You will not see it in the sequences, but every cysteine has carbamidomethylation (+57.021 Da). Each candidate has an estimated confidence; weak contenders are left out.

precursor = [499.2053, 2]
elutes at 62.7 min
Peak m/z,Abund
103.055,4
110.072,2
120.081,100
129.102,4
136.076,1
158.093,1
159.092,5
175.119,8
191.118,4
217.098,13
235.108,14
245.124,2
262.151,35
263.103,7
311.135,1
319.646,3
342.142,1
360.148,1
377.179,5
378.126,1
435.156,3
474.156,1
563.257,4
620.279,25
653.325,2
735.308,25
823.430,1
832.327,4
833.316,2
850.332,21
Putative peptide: FDDDWGSR [0.99]
Modifications: none
Monoisotopic mass: 996.3937 Da
Precursor mass error: +2.3 ppm
Intensity explained: 83%
Bond coverage: 5 of 7
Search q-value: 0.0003
Precursor neutral mass: 996.396 Da
Peak labels: F immonium = 120.081, y1-NH3 = 158.093, W immonium = 159.092, y1 = 175.119, a2 = 235.108, y2-NH3 = 245.124, y2 = 262.151, b2 = 263.103, b3 = 378.126, y5 = 620.279, y6 = 735.308, y7-H2O = 832.327, y7 = 850.332

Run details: Enzyme: trypsin. Instrument of acquisition: Q Exactive.